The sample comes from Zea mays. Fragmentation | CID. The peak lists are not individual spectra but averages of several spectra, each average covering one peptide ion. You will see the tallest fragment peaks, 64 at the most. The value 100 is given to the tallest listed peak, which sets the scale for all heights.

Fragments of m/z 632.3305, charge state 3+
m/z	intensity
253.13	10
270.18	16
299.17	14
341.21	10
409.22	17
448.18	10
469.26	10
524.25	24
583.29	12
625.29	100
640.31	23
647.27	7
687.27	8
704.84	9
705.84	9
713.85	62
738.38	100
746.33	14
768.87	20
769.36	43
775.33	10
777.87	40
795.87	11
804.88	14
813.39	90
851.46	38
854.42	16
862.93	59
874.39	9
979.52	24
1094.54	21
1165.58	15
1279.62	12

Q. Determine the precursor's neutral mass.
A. Using (m/z − 1.00728) × 3, the mass is 1893.970 Da.

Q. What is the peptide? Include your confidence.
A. AVVAQFNADQLLTDRPH
Confidence: confident

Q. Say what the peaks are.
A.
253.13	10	y2
270.18	16	b3
299.17	14	internal-VAQ
341.21	10	b4
409.22	17	y3
448.18	10	internal-FNAD
469.26	10	none
524.25	24	y4
583.29	12	y10++
625.29	100	y5
640.31	23	y11++
647.27	7	none
687.27	8	none
704.84	9	y12-H2O++
705.84	9	none
713.85	62	y12++
738.38	100	y6
746.33	14	none
768.87	20	y13-H2O++
769.36	43	y13-NH3++
775.33	10	none
777.87	40	y13++
795.87	11	none
804.88	14	y14-NH3++
813.39	90	y14++
851.46	38	y7
854.42	16	y15-NH3++
862.93	59	y15++
874.39	9	none
979.52	24	y8
1094.54	21	y9
1165.58	15	y10
1279.62	12	y11

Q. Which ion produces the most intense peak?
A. The peak at m/z 625.29 belongs to y5, i.e. the last 5 residues (TDRPH), charge 1+.

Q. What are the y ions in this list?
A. y2, y3, y4, y5, y6, y7, y8, y9, y10, y11, y12, y13, y14 and y15.

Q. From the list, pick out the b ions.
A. b3 and b4.

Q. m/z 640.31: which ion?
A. m/z 640.31 is y11++: the last 11 residues (NADQLLTDRPH), charge 2+.